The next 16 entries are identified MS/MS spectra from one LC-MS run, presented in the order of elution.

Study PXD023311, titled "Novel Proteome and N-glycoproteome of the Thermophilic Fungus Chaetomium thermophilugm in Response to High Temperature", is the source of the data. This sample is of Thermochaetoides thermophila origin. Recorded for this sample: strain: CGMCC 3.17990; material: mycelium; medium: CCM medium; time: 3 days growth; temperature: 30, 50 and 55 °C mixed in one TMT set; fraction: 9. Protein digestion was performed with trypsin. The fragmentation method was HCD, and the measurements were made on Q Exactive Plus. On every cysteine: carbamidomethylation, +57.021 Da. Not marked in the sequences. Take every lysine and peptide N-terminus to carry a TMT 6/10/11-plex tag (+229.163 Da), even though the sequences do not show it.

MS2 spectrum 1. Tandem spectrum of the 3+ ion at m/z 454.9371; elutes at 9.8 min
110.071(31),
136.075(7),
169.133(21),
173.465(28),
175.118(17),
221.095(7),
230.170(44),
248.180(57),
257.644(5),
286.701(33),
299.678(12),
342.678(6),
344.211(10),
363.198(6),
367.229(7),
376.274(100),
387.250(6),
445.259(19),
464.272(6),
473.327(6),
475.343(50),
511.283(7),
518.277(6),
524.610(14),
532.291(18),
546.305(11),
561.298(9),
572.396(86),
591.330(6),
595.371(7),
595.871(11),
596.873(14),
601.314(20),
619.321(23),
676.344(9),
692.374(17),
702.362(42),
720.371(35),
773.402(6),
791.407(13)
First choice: NTSSTAPVK
ID confidence: 99%
Precursor error: -1.9 ppm; Explained intensity: 63%; From protein: SH3 domain-containing protein (CTHT_0008030, G0RZY1)
Interpreted peaks: 376.274 (y_1); 572.396 (y_3); 475.343 (y_2); 230.170 (tag ion); 702.362 (b_5-H2O); 720.371 (b_5); 286.701 (y_3^2+); 619.321 (b_4); 601.314 (b_4-H2O); 445.259 (b_2); 532.291 (b_3); 692.374 (a_5); 791.407 (b_6); 344.211 (b_1); 591.330 (a_4); 773.402 (b_6-H2O)

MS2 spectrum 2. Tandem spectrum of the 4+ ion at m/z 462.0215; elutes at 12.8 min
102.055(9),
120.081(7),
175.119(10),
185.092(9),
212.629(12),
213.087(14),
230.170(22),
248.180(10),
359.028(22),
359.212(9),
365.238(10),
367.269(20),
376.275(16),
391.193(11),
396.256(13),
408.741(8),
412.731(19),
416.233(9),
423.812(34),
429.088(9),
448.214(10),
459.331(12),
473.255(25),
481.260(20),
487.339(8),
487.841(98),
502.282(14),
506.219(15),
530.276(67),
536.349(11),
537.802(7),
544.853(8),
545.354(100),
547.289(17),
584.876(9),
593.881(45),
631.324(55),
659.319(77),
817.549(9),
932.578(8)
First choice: EGGGEPDGALKK
ID confidence: 99%
Precursor error: -2.3 ppm; Explained intensity: 75%; From protein: Superoxide dismutase (CTHT_0019550, G0S339)
Interpreted peaks: 545.354 (y_6^2+); 487.841 (y_5^2+); 659.319 (b_5); 530.276 (b_4); 631.324 (a_5); 593.881 (y_7^2+); 423.812 (y_3^2+); 473.255 (b_3); 230.170 (tag ion); 367.269 (y_2^2+); 376.275 (y_1); 502.282 (a_4); 213.087 (int PD); 396.256 (y_7^3+); 459.331 (y_4^2+); 536.349 (y_6-H2O^2+); 359.212 (b_1); 102.055 (immonium E); 185.092 (int PD-CO); 416.233 (b_2); 584.876 (y_7-H2O^2+)

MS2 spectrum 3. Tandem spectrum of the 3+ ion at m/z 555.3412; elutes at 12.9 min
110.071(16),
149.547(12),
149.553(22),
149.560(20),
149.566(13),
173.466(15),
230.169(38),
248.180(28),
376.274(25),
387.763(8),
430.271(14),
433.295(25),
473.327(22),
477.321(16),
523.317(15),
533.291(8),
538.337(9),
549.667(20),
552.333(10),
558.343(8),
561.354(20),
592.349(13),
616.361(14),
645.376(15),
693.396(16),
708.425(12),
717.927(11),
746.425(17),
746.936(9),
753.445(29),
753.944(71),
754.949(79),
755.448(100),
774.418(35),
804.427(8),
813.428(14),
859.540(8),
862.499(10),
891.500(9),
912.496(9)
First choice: KQSGPFQGK
ID confidence: 99%
Precursor error: -0.5 ppm; Explained intensity: 23%; From protein: Uncharacterized protein (CTHT_0005230, G0RY33)
Interpreted peaks: 230.169 (tag ion); 376.274 (y_1); 433.295 (y_2); 549.667 (prec-NH3^3+); 561.354 (y_3); 616.361 (b_7^2+); 430.271 (b_4^2+); 708.425 (y_4); 552.333 (b_6^2+); 862.499 (y_6); 859.540 (b_4)

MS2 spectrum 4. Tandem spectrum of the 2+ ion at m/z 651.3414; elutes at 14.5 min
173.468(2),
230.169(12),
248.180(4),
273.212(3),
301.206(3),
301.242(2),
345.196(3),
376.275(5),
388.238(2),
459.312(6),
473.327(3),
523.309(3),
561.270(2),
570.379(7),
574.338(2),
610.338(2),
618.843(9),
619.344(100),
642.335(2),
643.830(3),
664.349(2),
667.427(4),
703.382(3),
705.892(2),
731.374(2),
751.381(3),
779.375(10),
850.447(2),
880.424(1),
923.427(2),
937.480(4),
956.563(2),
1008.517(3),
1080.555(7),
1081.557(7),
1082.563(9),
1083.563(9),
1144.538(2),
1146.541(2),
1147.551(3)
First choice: ASFEDM(ox)K
ID confidence: 90%
Precursor error: -4.3 ppm; Explained intensity: 64%; From protein: Fatty acid synthase subunit beta (CTHT_0037750, G0S867)
Interpreted peaks: 619.344 (prec-CH4SO^2+); 230.169 (tag ion); 779.375 (b_5); 459.312 (y_2-CH4SO); 376.275 (y_1); 937.480 (y_6-CH4SO); 273.212 (a_1); 301.206 (b_1); 751.381 (a_5); 703.382 (y_4-CH4SO); 523.309 (y_2); 664.349 (b_4); 642.335 (prec-H2O^2+); 574.338 (y_3-CH4SO); 388.238 (b_2); 850.447 (y_5-CH4SO)

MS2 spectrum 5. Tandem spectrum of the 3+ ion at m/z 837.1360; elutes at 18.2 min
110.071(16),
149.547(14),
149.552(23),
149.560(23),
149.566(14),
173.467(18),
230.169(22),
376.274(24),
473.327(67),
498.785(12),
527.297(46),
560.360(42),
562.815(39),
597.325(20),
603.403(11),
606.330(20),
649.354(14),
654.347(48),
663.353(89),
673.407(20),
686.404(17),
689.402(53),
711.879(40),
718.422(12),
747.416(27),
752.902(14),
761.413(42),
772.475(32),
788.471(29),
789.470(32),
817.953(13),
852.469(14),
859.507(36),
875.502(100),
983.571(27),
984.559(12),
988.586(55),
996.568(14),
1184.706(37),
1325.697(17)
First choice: QTTLVSHGASNPVISVESPK
ID confidence: 95%
Precursor error: -3.7 ppm; Explained intensity: 80%; From protein: FCP1 homology domain-containing protein (CTHT_0056880, G0SCE0)
Interpreted peaks: 875.502 (y_6); 663.353 (b_11^2+); 473.327 (y_2); 988.586 (y_7); 689.402 (y_4); 654.347 (b_11-H2O^2+); 527.297 (b_8^2+); 560.360 (y_3); 761.413 (b_13^2+); 711.879 (b_12^2+); 562.815 (b_9^2+); 1184.706 (y_9); 859.507 (b_6); 772.475 (b_5); 788.471 (y_5); 376.274 (y_1); 230.169 (tag ion); 606.330 (b_10^2+); 597.325 (b_10-H2O^2+); 673.407 (b_4); 1325.697 (b_11); 110.071 (immonium H); 752.902 (b_13-NH3^2+); 996.568 (b_7); 852.469 (b_15-H2O^2+); 817.953 (b_14^2+); 498.785 (b_7^2+)

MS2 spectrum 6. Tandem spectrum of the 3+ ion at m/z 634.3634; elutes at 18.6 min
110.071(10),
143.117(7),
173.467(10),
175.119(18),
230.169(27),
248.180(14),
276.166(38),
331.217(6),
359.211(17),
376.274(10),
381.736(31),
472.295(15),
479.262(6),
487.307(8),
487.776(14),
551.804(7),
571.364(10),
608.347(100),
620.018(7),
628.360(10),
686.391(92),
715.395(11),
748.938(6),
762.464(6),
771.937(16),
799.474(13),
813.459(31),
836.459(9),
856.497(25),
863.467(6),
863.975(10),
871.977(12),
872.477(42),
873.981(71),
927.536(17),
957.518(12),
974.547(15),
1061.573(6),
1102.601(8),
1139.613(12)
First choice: EIVDLGAPDKETR
ID confidence: 99%
Precursor error: +0.6 ppm; Explained intensity: 74%; From protein: Peroxisomal ATPase PEX1 (CTHT_0057230, G0SCH3)
Interpreted peaks: 608.347 (y_9^2+); 686.391 (b_4); 276.166 (y_2); 381.736 (y_4^2+); 813.459 (b_11^2+); 230.169 (tag ion); 856.497 (b_6); 175.119 (y_1); 927.536 (b_7); 359.211 (b_1); 771.937 (y_12^2+); 472.295 (b_2); 974.547 (y_6); 487.776 (y_6^2+); 799.474 (b_5); 1139.613 (b_9); 957.518 (y_6-NH3); 715.395 (y_11^2+); 628.360 (prec-H2O^3+); 571.364 (b_3); 863.975 (b_12^2+); 487.307 (int KE); 1102.601 (y_8); 551.804 (y_8^2+); 479.262 (y_6-NH3^2+); 748.938 (b_10^2+); 331.217 (a_1); 762.464 (y_4)

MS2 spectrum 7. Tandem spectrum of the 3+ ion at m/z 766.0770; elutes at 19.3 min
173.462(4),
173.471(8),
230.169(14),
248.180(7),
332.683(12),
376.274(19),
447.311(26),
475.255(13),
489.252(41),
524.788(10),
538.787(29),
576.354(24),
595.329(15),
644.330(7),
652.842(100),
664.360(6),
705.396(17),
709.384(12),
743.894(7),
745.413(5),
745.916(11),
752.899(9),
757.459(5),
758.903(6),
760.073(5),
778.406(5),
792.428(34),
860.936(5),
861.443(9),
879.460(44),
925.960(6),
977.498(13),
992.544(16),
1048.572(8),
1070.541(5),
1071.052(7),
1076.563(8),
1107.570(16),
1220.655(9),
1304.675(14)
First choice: RYDNAQVLDLSSEEAK
ID confidence: 99%
Precursor error: -0.9 ppm; Explained intensity: 86%; From protein: 5'-3' exoribonuclease 1 (CTHT_0028500, G0S7R0)
Interpreted peaks: 652.842 (b_9^2+); 879.460 (y_6); 489.252 (b_6^2+); 792.428 (y_5); 538.787 (b_7^2+); 447.311 (y_2); 576.354 (y_3); 376.274 (y_1); 705.396 (y_4); 992.544 (y_7); 1107.570 (y_8); 595.329 (b_8^2+); 1304.675 (b_9); 230.169 (tag ion); 977.498 (b_6); 709.384 (b_10^2+); 332.683 (b_3^2+); 752.899 (b_11^2+); 1220.655 (y_9); 861.443 (y_6-H2O); 1076.563 (b_7); 1048.572 (a_7); 644.330 (b_9-NH3^2+); 743.894 (b_11-H2O^2+); 664.360 (b_3); 760.073 (prec-H2O^3+); 860.936 (b_13^2+); 778.406 (b_4)

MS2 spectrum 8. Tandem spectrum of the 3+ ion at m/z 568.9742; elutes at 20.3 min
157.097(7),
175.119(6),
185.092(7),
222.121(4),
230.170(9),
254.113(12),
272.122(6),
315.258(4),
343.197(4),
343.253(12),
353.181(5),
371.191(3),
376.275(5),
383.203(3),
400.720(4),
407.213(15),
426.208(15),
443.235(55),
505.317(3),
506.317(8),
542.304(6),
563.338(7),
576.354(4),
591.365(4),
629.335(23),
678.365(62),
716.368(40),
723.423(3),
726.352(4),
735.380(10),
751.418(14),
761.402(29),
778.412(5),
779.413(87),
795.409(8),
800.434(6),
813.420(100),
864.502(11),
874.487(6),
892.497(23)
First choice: IYGDTIPSSVPGNR
ID confidence: 99%
Precursor error: -2.2 ppm; Explained intensity: 90%; From protein: Succinate-semialdehyde dehydrogenase (CTHT_0073510, G0SHV5)
Interpreted peaks: 813.420 (y_8); 779.413 (b_5); 678.365 (b_4); 443.235 (y_4); 716.368 (y_7); 761.402 (b_5-H2O); 629.335 (y_6); 892.497 (b_6); 407.213 (y_8^2+); 426.208 (y_4-NH3); 751.418 (a_5); 254.113 (int PSS-H2O); 343.253 (b_1); 864.502 (a_6); 230.170 (tag ion); 506.317 (b_2); 795.409 (y_8-H2O); 563.338 (b_3); 185.092 (int PS); 157.097 (int PS-CO); 272.122 (int PSS); 874.487 (b_6-H2O); 542.304 (y_5); 175.119 (y_1); 222.121 (y_4^2+); 315.258 (a_1); 371.191 (int PSSV)

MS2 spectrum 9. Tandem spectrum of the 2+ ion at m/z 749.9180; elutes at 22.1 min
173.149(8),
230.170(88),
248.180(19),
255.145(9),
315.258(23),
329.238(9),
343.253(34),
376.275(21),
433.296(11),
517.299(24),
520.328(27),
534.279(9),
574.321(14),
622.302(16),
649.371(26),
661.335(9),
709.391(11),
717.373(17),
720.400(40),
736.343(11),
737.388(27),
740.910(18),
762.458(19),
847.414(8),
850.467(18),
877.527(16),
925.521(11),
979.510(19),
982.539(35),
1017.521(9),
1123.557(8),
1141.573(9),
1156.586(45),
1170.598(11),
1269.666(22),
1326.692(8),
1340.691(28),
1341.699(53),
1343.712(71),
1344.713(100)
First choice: VWTEYSQK
ID confidence: 90%
Precursor error: -1.3 ppm; Explained intensity: 16%; From protein: Putative pre-mRNA splicing factor (CTHT_0071250, G0SFL3)
Interpreted peaks: 230.170 (tag ion); 376.275 (y_1); 740.910 (prec-H2O^2+); 1170.598 (y_7); 329.238 (b_1); 1123.557 (b_7)

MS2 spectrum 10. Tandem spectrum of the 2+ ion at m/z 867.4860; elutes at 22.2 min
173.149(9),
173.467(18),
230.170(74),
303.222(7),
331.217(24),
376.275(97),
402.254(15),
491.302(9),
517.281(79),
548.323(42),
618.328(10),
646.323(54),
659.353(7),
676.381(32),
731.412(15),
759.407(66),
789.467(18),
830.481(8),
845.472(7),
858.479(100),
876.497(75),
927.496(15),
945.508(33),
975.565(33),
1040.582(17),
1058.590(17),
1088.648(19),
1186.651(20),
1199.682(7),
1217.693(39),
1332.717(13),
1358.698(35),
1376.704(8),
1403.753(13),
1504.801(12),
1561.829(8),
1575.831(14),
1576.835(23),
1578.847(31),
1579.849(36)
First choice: TADELVSLQGDK
ID confidence: 99%
Precursor error: -2.2 ppm; Explained intensity: 86%; From protein: Replication protein A subunit (CTHT_0051760, G0SDH1)
Interpreted peaks: 858.479 (b_6); 376.275 (y_1); 517.281 (b_3); 876.497 (y_6); 230.170 (tag ion); 759.407 (b_5); 646.323 (b_4); 548.323 (y_3); 1217.693 (y_9); 1358.698 (b_11); 945.508 (b_7); 975.565 (y_7); 676.381 (y_4); 331.217 (b_1); 1186.651 (b_9); 1088.648 (y_8); 789.467 (y_5); 1040.582 (b_8-H2O); 1058.590 (b_8); 731.412 (a_5); 402.254 (b_2); 927.496 (b_7-H2O); 1403.753 (y_11); 1332.717 (y_10); 618.328 (a_4); 491.302 (y_2); 830.481 (a_6); 659.353 (y_4-NH3); 303.222 (a_1); 1199.682 (y_9-H2O)

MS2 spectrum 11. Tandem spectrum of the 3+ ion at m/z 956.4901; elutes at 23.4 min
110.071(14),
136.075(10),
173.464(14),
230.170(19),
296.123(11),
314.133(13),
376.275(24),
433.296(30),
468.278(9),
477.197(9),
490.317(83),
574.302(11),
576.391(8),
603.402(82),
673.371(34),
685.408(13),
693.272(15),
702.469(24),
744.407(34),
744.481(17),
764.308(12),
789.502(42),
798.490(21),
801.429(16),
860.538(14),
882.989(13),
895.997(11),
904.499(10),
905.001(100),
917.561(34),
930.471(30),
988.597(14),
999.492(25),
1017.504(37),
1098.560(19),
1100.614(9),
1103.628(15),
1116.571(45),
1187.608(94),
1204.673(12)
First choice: GAESVAGESVAPSEYTDAGASVIGGK
ID confidence: 99%
Precursor error: -4.1 ppm; Explained intensity: 76%; From protein: Eliminates the production of nonsense-containing-like protein (CTHT_0062910, G0SE91)
Interpreted peaks: 1187.608 (b_11); 490.317 (y_3); 603.402 (y_4); 1116.571 (b_10); 789.502 (y_6); 1017.504 (b_9); 744.407 (b_6); 673.371 (b_5); 917.561 (y_8); 930.471 (b_8); 433.296 (y_2); 999.492 (b_9-H2O); 376.275 (y_1); 702.469 (y_5); 230.170 (tag ion); 1098.560 (b_10-H2O); 801.429 (b_7); 1103.628 (y_10); 693.272 (int PSEYTD); 988.597 (y_9); 860.538 (y_7); 314.133 (int PSE); 1204.673 (y_11); 296.123 (int PSE-H2O); 574.302 (b_4); 136.075 (immonium Y); 477.197 (int PSEY)

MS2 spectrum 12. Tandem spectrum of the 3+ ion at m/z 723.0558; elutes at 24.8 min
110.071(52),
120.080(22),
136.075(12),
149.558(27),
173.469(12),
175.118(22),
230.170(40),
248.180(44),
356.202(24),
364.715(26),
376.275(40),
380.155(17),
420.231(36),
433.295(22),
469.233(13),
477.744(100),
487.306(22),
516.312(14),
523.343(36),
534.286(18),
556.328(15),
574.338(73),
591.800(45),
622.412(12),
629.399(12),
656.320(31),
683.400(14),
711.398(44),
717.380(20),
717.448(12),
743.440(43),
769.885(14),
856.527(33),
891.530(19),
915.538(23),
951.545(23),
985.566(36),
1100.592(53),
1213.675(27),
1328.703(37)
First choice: GSLSHQDLDELNIEIVR
ID confidence: 99%
Precursor error: -1.3 ppm; Explained intensity: 71%; From protein: V-type proton ATPase subunit (CTHT_0006530, G0RYF7)
Interpreted peaks: 477.744 (b_7^2+); 574.338 (b_4); 1100.592 (y_9); 110.071 (immonium H); 591.800 (b_9^2+); 711.398 (b_5); 743.440 (y_6); 230.170 (tag ion); 1328.703 (y_11); 420.231 (b_6^2+); 985.566 (y_8); 856.527 (y_7); 656.320 (b_10^2+); 1213.675 (y_10); 356.202 (b_5^2+); 487.306 (b_3); 175.118 (y_1); 717.380 (prec-NH3^3+); 534.286 (b_8^2+); 556.328 (b_4-H2O); 683.400 (a_5); 769.885 (b_12^2+); 516.312 (y_4); 469.233 (b_7-NH3^2+); 629.399 (y_5)

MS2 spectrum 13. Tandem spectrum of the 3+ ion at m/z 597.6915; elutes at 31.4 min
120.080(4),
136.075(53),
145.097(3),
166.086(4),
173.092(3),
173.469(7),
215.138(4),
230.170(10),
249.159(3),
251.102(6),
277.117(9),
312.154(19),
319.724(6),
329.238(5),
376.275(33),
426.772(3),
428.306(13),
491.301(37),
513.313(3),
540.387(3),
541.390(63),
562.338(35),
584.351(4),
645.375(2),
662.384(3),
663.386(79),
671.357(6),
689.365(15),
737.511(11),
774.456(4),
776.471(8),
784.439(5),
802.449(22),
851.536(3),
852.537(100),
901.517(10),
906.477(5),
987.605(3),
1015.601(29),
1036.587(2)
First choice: VVLPVDYITADK
ID confidence: 99%
Precursor error: -3.8 ppm; Explained intensity: 80%; From protein: Phosphoglycerate kinase (CTHT_0037370, G0S7X8)
Interpreted peaks: 852.537 (b_6); 663.386 (y_4); 541.390 (b_3); 136.075 (immonium Y); 491.301 (y_2); 562.338 (y_3); 376.275 (y_1); 1015.601 (b_7); 312.154 (int PVD); 428.306 (b_2); 737.511 (b_5); 230.170 (tag ion); 776.471 (y_5); 329.238 (b_1); 215.138 (int IT); 987.605 (a_7); 145.097 (int TA-CO); 173.092 (int TA); 645.375 (y_4-H2O)

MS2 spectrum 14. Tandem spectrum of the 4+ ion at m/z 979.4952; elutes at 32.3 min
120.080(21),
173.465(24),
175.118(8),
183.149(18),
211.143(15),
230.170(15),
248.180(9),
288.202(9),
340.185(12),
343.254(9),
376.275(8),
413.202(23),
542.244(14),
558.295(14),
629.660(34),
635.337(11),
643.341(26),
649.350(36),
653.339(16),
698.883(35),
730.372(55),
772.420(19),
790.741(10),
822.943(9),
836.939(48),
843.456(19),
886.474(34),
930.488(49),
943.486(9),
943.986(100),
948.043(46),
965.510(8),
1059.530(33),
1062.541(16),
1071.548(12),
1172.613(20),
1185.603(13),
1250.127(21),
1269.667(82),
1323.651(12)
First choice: KWEEEHVFEVDAPSIDEFPLESISPEELR
ID confidence: 99%
Precursor error: -3.8 ppm; Explained intensity: 87%; From protein: leucine--tRNA ligase (CTHT_0015400, G0S1Z5)
Interpreted peaks: 943.986 (b_11^2+); 1269.667 (y_11); 730.372 (y_6); 930.488 (y_8); 836.939 (b_9^2+); 649.350 (b_6^2+); 698.883 (b_7^2+); 886.474 (b_10^2+); 629.660 (b_11^3+); 1059.530 (y_9); 643.341 (y_5); 413.202 (int PSID); 1250.127 (b_17^2+); 120.080 (immonium F); 1172.613 (y_10); 843.456 (y_7); 772.420 (b_8^2+); 183.149 (int PL-CO); 653.339 (b_12^3+); 1062.541 (b_23^3+); 211.143 (int PL); 230.170 (tag ion); 558.295 (b_9^3+); 542.244 (int PSIDE); 1185.603 (b_16^2+); 1071.548 (b_14^2+); 340.185 (int PLE); 1323.651 (b_18^2+); 635.337 (y_11^2+); 790.741 (b_16^3+); 288.202 (y_2); 175.118 (y_1)

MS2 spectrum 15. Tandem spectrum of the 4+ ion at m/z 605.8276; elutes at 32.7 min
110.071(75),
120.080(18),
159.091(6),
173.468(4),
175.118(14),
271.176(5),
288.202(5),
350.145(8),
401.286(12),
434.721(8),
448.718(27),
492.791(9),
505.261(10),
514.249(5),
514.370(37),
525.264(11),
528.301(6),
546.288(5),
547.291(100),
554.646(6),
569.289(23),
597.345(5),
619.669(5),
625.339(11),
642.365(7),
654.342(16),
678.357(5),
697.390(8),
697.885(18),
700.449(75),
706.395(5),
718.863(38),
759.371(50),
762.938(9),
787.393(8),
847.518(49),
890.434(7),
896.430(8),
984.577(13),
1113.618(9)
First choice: TTDPDHIQAVEHFWLLLR
ID confidence: 99%
Precursor error: -1.6 ppm; Explained intensity: 93%; From protein: Probable methionine--tRNA ligase, mitochondrial (CTHT_0061510, G0SFC0)
Interpreted peaks: 547.291 (b_3); 110.071 (immonium H); 700.449 (y_5); 759.371 (b_5); 847.518 (y_6); 718.863 (b_11^2+); 514.370 (y_4); 448.718 (b_6^2+); 569.289 (b_8^2+); 697.885 (y_11-NH3^2+); 120.080 (immonium F); 654.342 (b_10^2+); 175.118 (y_1); 984.577 (y_7); 401.286 (y_3); 625.339 (y_15^3+); 525.264 (b_12^3+); 505.261 (b_7^2+); 492.791 (y_7^2+); 762.938 (y_12^2+); 1113.618 (y_8); 350.145 (int PDH); 697.390 (y_11-H2O^2+); 896.430 (b_6); 787.393 (b_12^2+); 642.365 (y_10^2+); 554.646 (y_13^3+); 159.091 (immonium W); 706.395 (y_11^2+); 271.176 (y_2-NH3); 288.202 (y_2)

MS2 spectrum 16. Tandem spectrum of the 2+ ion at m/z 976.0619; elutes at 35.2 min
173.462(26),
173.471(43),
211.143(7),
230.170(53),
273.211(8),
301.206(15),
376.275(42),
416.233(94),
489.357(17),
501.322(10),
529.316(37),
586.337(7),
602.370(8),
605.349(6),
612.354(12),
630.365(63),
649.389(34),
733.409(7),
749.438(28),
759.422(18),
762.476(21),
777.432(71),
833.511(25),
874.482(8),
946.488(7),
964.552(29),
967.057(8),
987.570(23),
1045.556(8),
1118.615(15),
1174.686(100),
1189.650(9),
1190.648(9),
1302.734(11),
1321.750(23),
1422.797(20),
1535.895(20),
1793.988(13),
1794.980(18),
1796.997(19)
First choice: ADITFPIMALCLK
ID confidence: 99%
Precursor error: +0.2 ppm; Explained intensity: 84%; From protein: L-arabinitol 4-dehydrogenase (CTHT_0073860, G0SHY8)
Interpreted peaks: 1174.686 (y_8); 416.233 (b_2); 777.432 (b_5); 630.365 (b_4); 230.170 (tag ion); 376.275 (y_1); 529.316 (b_3); 649.389 (y_3); 964.552 (y_6); 749.438 (a_5); 833.511 (y_5); 987.570 (b_7); 1321.750 (y_9); 762.476 (y_4); 1422.797 (y_10); 1535.895 (y_11); 759.422 (b_5-H2O); 489.357 (y_2); 1118.615 (b_8); 301.206 (b_1); 612.354 (b_4-H2O); 1302.734 (b_10); 501.322 (a_3); 1190.648 (b_9 isotope); 1189.650 (b_9); 273.211 (a_1); 602.370 (a_4); 874.482 (b_6); 967.057 (prec-H2O^2+); 211.143 (int PI)